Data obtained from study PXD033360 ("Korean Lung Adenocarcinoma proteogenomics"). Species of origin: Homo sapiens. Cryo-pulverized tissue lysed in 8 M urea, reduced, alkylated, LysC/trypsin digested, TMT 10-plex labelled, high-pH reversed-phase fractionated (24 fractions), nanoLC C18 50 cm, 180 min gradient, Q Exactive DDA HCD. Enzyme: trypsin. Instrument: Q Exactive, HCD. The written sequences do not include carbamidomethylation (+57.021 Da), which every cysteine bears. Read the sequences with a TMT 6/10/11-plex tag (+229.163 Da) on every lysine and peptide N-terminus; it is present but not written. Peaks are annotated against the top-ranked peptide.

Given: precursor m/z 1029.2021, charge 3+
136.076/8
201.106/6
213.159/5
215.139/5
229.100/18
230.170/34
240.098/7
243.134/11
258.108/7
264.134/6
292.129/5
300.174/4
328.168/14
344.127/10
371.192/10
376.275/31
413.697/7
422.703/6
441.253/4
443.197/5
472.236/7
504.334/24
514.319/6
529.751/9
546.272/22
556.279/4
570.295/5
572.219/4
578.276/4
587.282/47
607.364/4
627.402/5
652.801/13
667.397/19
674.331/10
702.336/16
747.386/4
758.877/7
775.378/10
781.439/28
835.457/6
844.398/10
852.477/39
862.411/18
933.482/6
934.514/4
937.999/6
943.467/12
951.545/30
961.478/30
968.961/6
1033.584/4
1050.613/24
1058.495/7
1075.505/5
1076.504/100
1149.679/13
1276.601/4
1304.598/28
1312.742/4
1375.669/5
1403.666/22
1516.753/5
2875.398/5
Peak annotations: y1 376.275, y2 504.334, y3 667.397, y4 781.439, y5 852.477, y6 951.545, y7 1050.613, y8 1149.679, y9 1312.742, b4 546.272, b5 674.331, b6 775.378, b7 862.411, b8 961.478, b9 1076.504, b11 1304.598, b12 1403.666, b13 1516.753, y5-17 835.457, y6-17 934.514, y7-17 1033.584, b7-18 844.398, b8-18 943.467, b9-18 1058.495, a6 747.386, a8 933.482, a11 1276.601, a12 1375.669, int. PM-28 201.106, int. VL 213.159, int. LE-28 215.139, int. PM 229.100, int. EQ-18 240.098, int. LE 243.134, int. EQ 258.108, int. QY-28 264.134, int. QY 292.129, int. PMV 328.168, int. DPM 344.127, int. LEQ 371.192, int. PMVL 441.253, int. VDPM 443.197, int. PMVLE 570.295, Y immonium 136.076, tag ion 230.170
Candidate: SGGDQTSVDPMVLEQYVVVANYQK (confidence 99%)
Formula: C130[13C]8H219N31[15N]2O44S
Error: +0.0 ppm
Intensity explained: 80%
Bond coverage: 18 of 23
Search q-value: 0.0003
Protein match: SH3 and PX domain-containing protein 2B (SH3PXD2B, A1X283)
Measured neutral mass: 3084.584 Da
Residues the ladder does not order: S1-D4, P10-M11, E14-Q15